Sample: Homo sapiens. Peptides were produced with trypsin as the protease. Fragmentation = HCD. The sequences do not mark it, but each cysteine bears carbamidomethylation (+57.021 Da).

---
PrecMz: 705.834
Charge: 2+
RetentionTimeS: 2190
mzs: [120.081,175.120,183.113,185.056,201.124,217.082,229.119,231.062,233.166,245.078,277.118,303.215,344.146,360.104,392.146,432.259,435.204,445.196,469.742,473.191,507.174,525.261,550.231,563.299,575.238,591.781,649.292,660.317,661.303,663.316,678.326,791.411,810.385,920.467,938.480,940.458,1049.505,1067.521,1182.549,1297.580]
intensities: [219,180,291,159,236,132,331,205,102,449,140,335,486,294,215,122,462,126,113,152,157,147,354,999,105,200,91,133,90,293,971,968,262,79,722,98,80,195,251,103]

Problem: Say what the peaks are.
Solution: 303.215 = y2, 432.259 = y3, 563.299 = y4, 678.326 = y5, 791.411 = y6, 938.480 = y7, 469.742 = y7 2+, 1067.521 = y8, 1182.549 = y9, 591.781 = y9 2+, 1297.580 = y10, 649.292 = y10 2+, 229.119 = b2, 344.146 = b3, 473.191 = b4, 660.317 = y5-H2O, 661.303 = y5-NH3, 920.467 = y7-H2O, 1049.505 = y8-H2O, 525.261 = y8-H2O 2+, 201.124 = a2, 445.196 = a4, 217.082 = internal DE-CO, 231.062 = internal DD, 245.078 = internal DE, 277.118 = internal EF, 360.104 = internal DDE, 392.146 = internal DEF, 507.174 = internal DDEF, 120.081 = Imm-F

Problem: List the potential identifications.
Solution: LDDEFLDMERK (99%)

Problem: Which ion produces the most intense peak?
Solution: The peak at m/z 563.299 is assigned to y4, which represents the last 4 residues (MERK), charge 1+.

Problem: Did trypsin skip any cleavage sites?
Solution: The missed-cleavage count is 1, with no cut after R10.